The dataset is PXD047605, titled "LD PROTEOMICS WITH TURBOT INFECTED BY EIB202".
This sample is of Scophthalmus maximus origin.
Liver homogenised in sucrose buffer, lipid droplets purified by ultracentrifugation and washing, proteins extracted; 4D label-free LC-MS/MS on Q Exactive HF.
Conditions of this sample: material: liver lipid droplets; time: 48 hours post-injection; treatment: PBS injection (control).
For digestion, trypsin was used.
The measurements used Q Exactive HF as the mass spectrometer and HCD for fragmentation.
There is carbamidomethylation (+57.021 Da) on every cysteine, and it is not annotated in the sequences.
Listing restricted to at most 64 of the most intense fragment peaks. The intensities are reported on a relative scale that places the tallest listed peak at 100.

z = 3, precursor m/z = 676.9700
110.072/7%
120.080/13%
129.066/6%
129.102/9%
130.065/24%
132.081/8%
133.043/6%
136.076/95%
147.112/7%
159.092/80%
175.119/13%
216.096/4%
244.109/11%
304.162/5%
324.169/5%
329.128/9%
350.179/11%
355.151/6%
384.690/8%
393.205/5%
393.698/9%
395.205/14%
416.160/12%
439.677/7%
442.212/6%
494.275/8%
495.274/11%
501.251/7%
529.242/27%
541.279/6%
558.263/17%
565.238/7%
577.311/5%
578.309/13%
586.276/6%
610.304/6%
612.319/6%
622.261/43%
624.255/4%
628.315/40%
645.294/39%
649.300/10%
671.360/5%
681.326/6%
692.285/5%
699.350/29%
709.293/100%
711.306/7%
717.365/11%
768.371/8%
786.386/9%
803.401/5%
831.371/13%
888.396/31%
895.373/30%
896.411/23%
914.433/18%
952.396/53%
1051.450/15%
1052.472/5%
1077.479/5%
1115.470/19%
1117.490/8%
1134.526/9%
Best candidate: SPCALVASQYGWSGNM[Oxidation]ER 98%
PTMs: oxidation on M16; Calculated monoisotopic mass: 2027.8829 Da; Precursor mass error: +2.6 ppm; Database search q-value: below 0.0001; Precursor neutral mass: 2027.888 Da; Residues whose order the peaks leave open: S1-A4, N15-M16
Identified fragments:
ion	m/z
y1	175.119
y2	304.162
y4	565.238
y5	622.261
y6	709.293
y6 2+	355.151
y7	895.373
y8	952.396
b4	416.160
b5	529.242
b6	628.315
b7	699.350
b8	786.386
b9	914.433
b11	1134.526
y5-CH4SO	558.263
y6-CH4SO	645.294
y7-CH4SO	831.371
y7-NH3 2+	439.677
y8-CH4SO	888.396
y12-H2O 2+	692.285
b6-H2O	610.304
b8-H2O	768.371
b11-NH3	1117.490
a5	501.251
a7	671.360
internal GW	244.109
internal PCA	329.128
internal PCAL	442.212
internal PCALV	541.279
internal PCALVA	612.319
immonium C(cam)	133.043
immonium Y	136.076
immonium W	159.092